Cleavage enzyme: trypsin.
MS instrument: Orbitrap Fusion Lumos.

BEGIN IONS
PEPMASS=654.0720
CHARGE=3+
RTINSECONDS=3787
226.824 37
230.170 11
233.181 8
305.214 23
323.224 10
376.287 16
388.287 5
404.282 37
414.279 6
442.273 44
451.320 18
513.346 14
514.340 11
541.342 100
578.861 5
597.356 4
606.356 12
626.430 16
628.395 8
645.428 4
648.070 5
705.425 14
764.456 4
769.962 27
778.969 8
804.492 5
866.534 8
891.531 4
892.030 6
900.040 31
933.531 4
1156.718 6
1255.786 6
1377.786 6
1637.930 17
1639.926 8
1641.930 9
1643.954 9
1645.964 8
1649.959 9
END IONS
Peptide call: [+304.2071]-VW[+15.9949]VVEGSK[+304.2071]K[+304.2071]
Probability: 0.90
Lower-ranked matches: none found
Mods: a TMTpro tag on the N-terminus, oxidation on W2, a TMTpro tag on K8 and a TMTpro tag on K9
Elemental formula: C72[13C]21H153N15[15N]6O23
Matched intensity: 35%
Cleavages seen: 6 of 8
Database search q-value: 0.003
Neutral mass: 1959.194 Da
Residues the ladder does not order: G6-K8
Fragment annotation: y1 (451.320) | y4 2+ (514.340) | y5 (1156.718) | y5 2+ (578.861) | y6 (1255.786) | y6 2+ (628.395) | y8 2+ (778.969) | b1 (404.282) | b2 (606.356) | b3 (705.425) | b4 (804.492) | b5 (933.531) | y8-H2O 2+ (769.962) | a1 (376.287) | parent-H2O 3+ (648.070) | intact tag (305.214)